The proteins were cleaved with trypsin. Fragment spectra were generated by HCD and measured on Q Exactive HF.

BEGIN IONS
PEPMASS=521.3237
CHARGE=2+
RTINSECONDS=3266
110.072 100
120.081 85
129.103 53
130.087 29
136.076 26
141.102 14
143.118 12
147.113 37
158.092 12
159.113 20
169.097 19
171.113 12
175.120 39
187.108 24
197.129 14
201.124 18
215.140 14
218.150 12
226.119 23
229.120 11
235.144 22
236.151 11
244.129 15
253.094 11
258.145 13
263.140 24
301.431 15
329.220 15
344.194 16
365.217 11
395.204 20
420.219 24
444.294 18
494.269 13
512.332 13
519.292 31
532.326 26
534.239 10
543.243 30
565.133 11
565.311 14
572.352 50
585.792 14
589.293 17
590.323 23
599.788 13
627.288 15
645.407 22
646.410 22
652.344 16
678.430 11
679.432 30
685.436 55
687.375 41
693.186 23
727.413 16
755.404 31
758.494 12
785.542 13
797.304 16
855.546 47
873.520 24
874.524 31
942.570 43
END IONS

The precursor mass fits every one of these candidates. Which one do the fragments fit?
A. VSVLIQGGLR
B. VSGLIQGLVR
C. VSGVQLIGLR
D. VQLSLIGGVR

Final answer: B, VSGLIQGLVR. The b and y ions that match come to 4 for A, 8 for B, 5 for C and 2 for D.

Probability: 0.99
Ion assignments:
| m/z | ion |
|---|---|
| 158.092 | y1-17 |
| 159.113 | a2 |
| 169.097 | b2-18 |
| 175.120 | y1 |
| 187.108 | b2 |
| 226.119 | b3-18 |
| 244.129 | b3 |
| 258.145 | int SGL |
| 444.294 | y4 |
| 572.352 | y5 |
| 685.436 | y6 |
| 855.546 | y8 |
| 942.570 | y9 |